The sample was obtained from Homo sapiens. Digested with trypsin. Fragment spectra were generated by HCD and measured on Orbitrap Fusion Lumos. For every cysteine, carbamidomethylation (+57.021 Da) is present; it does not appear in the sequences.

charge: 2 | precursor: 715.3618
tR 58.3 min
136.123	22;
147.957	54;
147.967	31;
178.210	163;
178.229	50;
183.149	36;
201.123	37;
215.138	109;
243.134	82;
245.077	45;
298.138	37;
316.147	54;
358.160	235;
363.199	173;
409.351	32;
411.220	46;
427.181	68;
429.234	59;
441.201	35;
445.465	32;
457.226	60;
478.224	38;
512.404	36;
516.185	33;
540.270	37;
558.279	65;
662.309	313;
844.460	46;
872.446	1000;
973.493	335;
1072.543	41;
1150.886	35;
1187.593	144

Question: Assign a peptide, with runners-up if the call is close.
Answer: IEDVTPIPSDSTR [near certain, 99%]

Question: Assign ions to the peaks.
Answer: {"internal VT": 201.123, "a2": 215.138, "b2": 243.134, "internal ED": 245.077, "internal DVT-18": 298.138, "internal DVT": 316.147, "b3": 358.160, "y3": 363.199, "a4": 429.234, "b4": 457.226, "y4": 478.224, "b5-18": 540.270, "b5": 558.279, "y6": 662.309, "y8": 872.446, "y9": 973.493, "y11": 1187.593}